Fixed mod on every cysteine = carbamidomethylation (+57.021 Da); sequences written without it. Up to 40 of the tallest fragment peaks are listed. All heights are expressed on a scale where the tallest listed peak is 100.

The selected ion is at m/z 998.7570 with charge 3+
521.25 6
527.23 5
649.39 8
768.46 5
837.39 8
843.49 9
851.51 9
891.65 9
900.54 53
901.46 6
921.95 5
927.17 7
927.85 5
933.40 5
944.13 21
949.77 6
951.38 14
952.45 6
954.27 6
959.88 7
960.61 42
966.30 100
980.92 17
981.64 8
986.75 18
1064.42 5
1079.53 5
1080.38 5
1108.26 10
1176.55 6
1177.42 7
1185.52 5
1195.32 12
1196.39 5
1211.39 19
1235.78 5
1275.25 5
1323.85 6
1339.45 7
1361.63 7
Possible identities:
* TNGKGS(ph)PEEQSPS(ph)PVQFINSTGAGDSSR (confidence 70%)
* T(ph)NGKGSPEEQSPS(ph)PVQFINSTGAGDSSR (confidence 15%)
* TNGKGS(ph)PEEQS(ph)PSPVQFINSTGAGDSSR (confidence 5%)
These differ only in where the modification sits.
Protein: Centrosomal protein of 41 kDa (Cep41, Q99NF3)
Position in protein: 109-136
Species: Mus musculus
Peak annotations, assuming the first: y5 = 521.25; b6-H3PO4 = 527.23; y7 = 649.39; y15++ = 768.46; y9 = 837.39; b16-H3PO4++ or y16-NH3++ = 843.49; y17-H3PO4++ or b8 = 851.51; y17++ = 900.54; y26+++ = 927.17; y10-H2O = 933.40; y18++ = 944.13; y10 = 951.38; y10 iso1 = 952.45; precursor-H3PO4+++ = 966.30; y11 = 1064.42; b19++ = 1079.53; a10 = 1080.38; b10 = 1108.26; y22-H2O++ = 1176.55; b11-H2O = 1177.42; y22++ = 1185.52; b11 = 1195.32; b11 iso1 = 1196.39; y12 = 1211.39; b25++ = 1323.85; y13 = 1339.45

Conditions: The sample comes from Mus musculus. Conditions of this sample: run type: fraction series; material: testis; extract: phosphopeptides, SCX-IMAC enrichment; fraction: 5. Digestion of the proteins employed trypsin. Tandem mass spectra were obtained on LTQ Orbitrap by means of CID fragmentation. Fragment masses are of low resolution, good to about 0.5 m/z.